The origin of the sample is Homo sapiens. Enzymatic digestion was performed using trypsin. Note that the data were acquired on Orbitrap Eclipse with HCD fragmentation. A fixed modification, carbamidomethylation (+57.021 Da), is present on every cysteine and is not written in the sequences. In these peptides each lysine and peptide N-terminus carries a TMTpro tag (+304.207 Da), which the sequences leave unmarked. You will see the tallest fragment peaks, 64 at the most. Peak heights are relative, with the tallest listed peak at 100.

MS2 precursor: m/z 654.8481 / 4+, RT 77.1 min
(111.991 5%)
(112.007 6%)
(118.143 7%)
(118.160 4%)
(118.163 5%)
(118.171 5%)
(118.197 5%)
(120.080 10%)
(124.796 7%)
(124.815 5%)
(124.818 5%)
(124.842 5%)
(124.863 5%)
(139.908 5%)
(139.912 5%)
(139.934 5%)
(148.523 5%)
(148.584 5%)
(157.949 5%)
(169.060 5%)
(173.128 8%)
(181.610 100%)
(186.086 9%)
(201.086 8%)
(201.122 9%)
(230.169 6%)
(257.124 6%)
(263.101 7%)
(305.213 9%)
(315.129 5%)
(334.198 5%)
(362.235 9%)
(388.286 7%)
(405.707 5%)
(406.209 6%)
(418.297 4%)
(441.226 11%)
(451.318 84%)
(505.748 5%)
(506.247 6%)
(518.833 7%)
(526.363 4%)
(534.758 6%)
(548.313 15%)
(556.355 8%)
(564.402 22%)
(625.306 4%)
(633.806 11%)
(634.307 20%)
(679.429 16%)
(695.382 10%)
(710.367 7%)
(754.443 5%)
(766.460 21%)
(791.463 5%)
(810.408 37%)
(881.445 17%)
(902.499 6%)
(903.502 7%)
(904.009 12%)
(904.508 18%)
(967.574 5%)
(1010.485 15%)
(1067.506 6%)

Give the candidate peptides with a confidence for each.
GWFDAEGQALDGVSISDLK (almost certain)

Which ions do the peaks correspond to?
y1	451.318
b4	810.408
y2	564.402
y4	766.460
b5	881.445
y3	679.429
b6	1010.485
b2	548.313
immonium F	120.080
b3	695.382
cleaved tag	305.213
b1	362.235
b7	1067.506
internal GQA	257.124
internal EGQ	315.129